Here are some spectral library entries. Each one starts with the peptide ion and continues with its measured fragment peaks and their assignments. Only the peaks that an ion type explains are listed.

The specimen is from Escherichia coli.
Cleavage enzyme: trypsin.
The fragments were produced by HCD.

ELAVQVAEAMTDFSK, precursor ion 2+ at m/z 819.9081
171.113 18 int. AV
185.129 8 int. LA
200.139 11 int. VQ-CO
215.139 41 a2
228.134 24 int. VQ
234.146 8 y2
243.134 36 b2
296.161 20 b3-H2O
299.172 18 int. AVQ
314.171 54 b3
381.213 12 y3
385.246 9 a4
395.230 13 b4-H2O
413.240 13 b4
523.288 9 b5-H2O
541.299 13 b5
597.290 24 y5
622.357 8 b6-H2O
728.329 17 y6
799.366 32 y7
928.413 34 y8
999.445 100 y9
1080.513 8 y10-H2O
1098.513 59 y10
1208.566 10 y11-H2O
1209.547 30 y11-NH3
1226.573 55 y11
1325.649 20 y12
ID confidence: very high, 99%

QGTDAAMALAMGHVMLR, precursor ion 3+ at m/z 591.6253
169.061 10 b2-NH3
175.090 15 int. AM-CO
175.118 28 y1
203.085 17 int. AM
217.081 10 int. TD
258.109 11 int. DAA
270.109 16 b3-NH3
274.124 17 int. AAM
288.120 9 int. TDA
316.169 8 int. MAL
328.190 18 y5^2
356.703 10 y6^2
384.151 10 b4-H2O
385.136 48 b4-NH3
387.207 8 int. AMAL
419.241 18 y3
422.221 18 y7^2
456.173 23 b5-NH3
457.739 32 y8^2
514.284 28 y9^2
518.314 25 y4
526.225 20 b6-H2O
527.214 15 b6-NH3
549.800 38 y10^2
585.618 25 prec-H2O^3
585.956 29 prec-NH3^3
615.322 32 y11^2
650.841 11 y12^2
655.370 22 y5
657.261 22 b7-H2O
712.393 86 y6
728.304 35 b8-H2O
841.387 15 b9-H2O
843.432 78 y7
912.426 17 b10-H2O
914.470 100 y8
1027.562 34 y9
1098.591 30 y10
ID confidence: very high, 99%